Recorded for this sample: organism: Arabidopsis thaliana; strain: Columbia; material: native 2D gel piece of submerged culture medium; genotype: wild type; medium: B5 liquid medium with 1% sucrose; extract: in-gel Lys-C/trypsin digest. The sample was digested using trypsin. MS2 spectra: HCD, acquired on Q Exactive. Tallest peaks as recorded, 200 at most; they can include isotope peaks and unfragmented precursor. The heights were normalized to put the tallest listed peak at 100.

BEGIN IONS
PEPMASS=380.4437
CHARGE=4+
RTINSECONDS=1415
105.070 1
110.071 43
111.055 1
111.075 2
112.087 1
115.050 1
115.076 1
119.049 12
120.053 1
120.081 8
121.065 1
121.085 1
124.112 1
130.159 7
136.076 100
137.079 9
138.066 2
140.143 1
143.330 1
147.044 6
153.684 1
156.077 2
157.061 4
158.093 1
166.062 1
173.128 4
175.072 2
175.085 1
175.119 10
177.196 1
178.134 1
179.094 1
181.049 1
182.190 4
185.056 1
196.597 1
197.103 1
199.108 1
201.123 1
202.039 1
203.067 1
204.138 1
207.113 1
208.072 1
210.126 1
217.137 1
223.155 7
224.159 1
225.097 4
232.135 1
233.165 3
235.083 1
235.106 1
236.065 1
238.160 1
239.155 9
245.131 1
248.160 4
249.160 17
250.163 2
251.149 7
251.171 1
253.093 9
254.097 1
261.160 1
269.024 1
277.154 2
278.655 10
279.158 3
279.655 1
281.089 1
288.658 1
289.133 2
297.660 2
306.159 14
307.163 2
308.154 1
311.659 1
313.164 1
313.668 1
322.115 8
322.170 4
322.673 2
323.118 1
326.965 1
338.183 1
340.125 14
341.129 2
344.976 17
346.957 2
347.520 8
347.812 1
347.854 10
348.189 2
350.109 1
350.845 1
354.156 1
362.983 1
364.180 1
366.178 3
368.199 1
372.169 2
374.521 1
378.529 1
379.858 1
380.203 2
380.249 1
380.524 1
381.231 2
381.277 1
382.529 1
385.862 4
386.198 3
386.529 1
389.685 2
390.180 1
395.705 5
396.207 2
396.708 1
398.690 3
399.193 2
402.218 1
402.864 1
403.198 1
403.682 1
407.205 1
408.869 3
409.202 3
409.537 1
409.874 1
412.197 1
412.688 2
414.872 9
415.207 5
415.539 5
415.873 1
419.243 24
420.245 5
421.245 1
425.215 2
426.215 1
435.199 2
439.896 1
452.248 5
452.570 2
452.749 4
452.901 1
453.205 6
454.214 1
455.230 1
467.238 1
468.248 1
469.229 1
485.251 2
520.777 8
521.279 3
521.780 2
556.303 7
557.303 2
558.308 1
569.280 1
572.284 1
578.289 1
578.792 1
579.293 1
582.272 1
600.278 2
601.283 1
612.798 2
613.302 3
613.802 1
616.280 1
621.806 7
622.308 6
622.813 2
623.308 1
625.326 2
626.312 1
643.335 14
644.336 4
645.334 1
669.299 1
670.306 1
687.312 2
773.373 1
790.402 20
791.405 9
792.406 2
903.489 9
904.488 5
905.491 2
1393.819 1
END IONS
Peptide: YISDHLFSHLMR
Estimated confidence: 99%
Modified residues: none
Formula: C69H103N19O18S
Theoretical neutral mass: 1517.7449 Da
Mass error: +0.5 ppm
Matched intensity: 76%
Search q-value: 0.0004
Matched peaks:
y1 175.119
y2 306.159
y3 419.243
y3(2+) 210.126
y4 556.303
y4(2+) 278.655
y5 643.335
y5(2+) 322.170
y6 790.402
y6(2+) 395.705
y7 903.489
y7(2+) 452.248
y8(2+) 520.777
y8(3+) 347.520
y9(2+) 578.289
y9(3+) 385.862
y10(2+) 621.806
y10(3+) 414.872
y11(3+) 452.570
b2 277.154
y1-NH3 158.093
y2-NH3 289.133
y3-NH3 402.218
y5-H2O 625.326
y5-NH3 626.312
y5-H2O(2+) 313.164
y6-NH3 773.373
y9-H2O(2+) 569.280
y10-H2O(2+) 612.798
a2 249.160
int(IS-CO) 173.128
int(SD-CO) 175.072
int(SD-H2O) 185.056
int(SH-CO) 197.103
int(IS) 201.123
int(SD) 203.067
int(FS-CO) 207.113
int(LM-CO) 217.137
int(HL-CO) 223.155
int(SH) 225.097
int(LF-CO) 233.165
int(FS) 235.106
int(LM) 245.131
int(HL) 251.149
int(DH) 253.093
int(LF) 261.160
int(SDH-H2O) 322.115
int(SHL) 338.183
int(SDH) 340.125
int(LFS) 348.189
int(FSH-H2O) 354.156
int(DHL) 366.178
int(FSH) 372.169
int(HLFS) 485.251
H immonium 110.071
R-NH3 immonium 112.087
F immonium 120.081
Y immonium 136.076
H immonium+i 111.075
F immonium+i 121.085
Y immonium+i 137.079
int(HL-CO)+i 224.159
a2+i 250.163
int(DH)+i 254.097
y4(2+)+i 279.158
y2+i 307.163
y5-H2O(2+)+i 313.668
y5(2+)+i 322.673
int(SDH-H2O)+i 323.118
int(SDH)+i 341.129
y8(3+)+i 347.854
y9(3+)+i 386.198
y9(3+)+2i 386.529
y6(2+)+i 396.207
y6(2+)+2i 396.708
y10(3+)+i 415.207
y10(3+)+2i 415.539
y10(3+)+3i 415.873
y3+i 420.245
y3+2i 421.245
y7(2+)+i 452.749
y11(3+)+i 452.901
y8(2+)+i 521.279
y8(2+)+2i 521.780
y4+i 557.303
y4+2i 558.308
y10-H2O(2+)+i 613.302
y10-H2O(2+)+2i 613.802
y10(2+)+i 622.308
y10(2+)+2i 622.813
y5+i 644.336
y5+2i 645.334
y6+i 791.405
y6+2i 792.406
y7+i 904.488
y7+2i 905.491